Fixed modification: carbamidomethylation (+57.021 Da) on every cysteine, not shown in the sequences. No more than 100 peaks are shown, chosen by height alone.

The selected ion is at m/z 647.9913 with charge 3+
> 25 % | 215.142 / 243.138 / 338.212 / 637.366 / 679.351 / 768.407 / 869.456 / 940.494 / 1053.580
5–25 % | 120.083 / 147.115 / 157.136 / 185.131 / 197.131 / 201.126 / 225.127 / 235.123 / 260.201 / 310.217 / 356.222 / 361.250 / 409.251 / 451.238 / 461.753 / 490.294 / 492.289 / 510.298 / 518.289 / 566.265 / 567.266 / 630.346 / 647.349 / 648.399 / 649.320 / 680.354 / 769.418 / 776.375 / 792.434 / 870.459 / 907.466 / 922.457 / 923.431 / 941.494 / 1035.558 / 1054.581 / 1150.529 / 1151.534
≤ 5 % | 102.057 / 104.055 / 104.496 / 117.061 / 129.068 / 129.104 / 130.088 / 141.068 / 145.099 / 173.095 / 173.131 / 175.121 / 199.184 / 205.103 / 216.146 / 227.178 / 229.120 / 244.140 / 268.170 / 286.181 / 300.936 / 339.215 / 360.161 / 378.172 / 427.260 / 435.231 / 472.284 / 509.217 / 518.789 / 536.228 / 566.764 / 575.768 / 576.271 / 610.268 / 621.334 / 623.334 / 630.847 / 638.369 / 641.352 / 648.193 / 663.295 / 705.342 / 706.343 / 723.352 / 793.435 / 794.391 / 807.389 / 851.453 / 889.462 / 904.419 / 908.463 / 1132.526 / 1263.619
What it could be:
* PHWDLGTDLDILDFER: high
Modified residues: none; Molecular formula: C88H128N22O28; Backbone bonds with an ion: 10 of 15; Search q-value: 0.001; Species: Brochothrix thermosphacta
Assigned peaks: 102.057 [Imm-E]; 120.083 [Imm-F]; 175.121 [y1]; 235.123 [b2]; 451.238 [y3]; 536.228 [b4]; 566.265 [y4]; 567.266 [y4+i]; 575.768 [b10(2+)]; 576.271 [b10(2+)+i]; 679.351 [y5]; 680.354 [y5+i]; 706.343 [b6]; 792.434 [y6]; 793.435 [y6+i]; 807.389 [b7]; 889.462 [y7-18]; 904.419 [b8-18]; 907.466 [y7]; 908.463 [y7+i]; 1132.526 [b10-18]; 1150.529 [b10]; 1151.534 [b10+i]; 1263.619 [b11]

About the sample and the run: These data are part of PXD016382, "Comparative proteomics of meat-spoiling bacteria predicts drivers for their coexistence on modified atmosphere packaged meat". Experimental condition: material: bacterial cells; medium: meat simulation medium; time: exponential growth phase. Proteins were subjected to digestion with trypsin. Acquisition details: instrument Q Exactive HF-X, fragmentation HCD.